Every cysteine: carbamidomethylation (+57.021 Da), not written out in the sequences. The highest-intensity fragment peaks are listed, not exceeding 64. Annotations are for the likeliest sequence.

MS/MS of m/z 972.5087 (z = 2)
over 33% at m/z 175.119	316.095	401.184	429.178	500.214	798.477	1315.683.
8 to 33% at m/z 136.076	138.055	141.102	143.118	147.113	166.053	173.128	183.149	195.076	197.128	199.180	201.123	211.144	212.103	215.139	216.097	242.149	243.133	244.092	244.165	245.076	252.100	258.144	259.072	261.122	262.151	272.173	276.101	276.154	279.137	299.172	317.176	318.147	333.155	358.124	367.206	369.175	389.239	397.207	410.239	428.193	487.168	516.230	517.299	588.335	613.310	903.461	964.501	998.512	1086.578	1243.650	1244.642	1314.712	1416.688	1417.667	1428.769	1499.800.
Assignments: 798.48 = y7; 429.18 = b4-NH3; 316.10 = b3-NH3; 500.21 = b5-NH3; 410.24 = internal-PLAQ; 258.14 = y2-H2O; 147.11 = y1; 517.30 = y4; 1243.65 = y11; 259.07 = b2-NH3; 588.34 = y5; 212.10 = b2-CH4SO; 242.15 = internal-GIA; 428.19 = b4-H2O; 276.15 = y2; 276.10 = b2; 318.15 = internal-M(ox)GI; 903.46 = b9; 389.24 = y3
Potential peptides:
1. QM(ox)GIALATTNEPLAQLEK (confidence 99%)
Modified residues: oxidation on M2
Chemical formula: C83H142N22O29S
Theoretical neutral mass: 1943.0034 Da
Mass error: -0.3 ppm
Share of listed intensity explained: 41%
Bonds covered: 9 of 17
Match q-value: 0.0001

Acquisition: Sample: Schistosoma mansoni. Sample conditions: material: male head; time: adult, 45 days after mouse infection; sex: male. Peptides were produced with trypsin as the protease.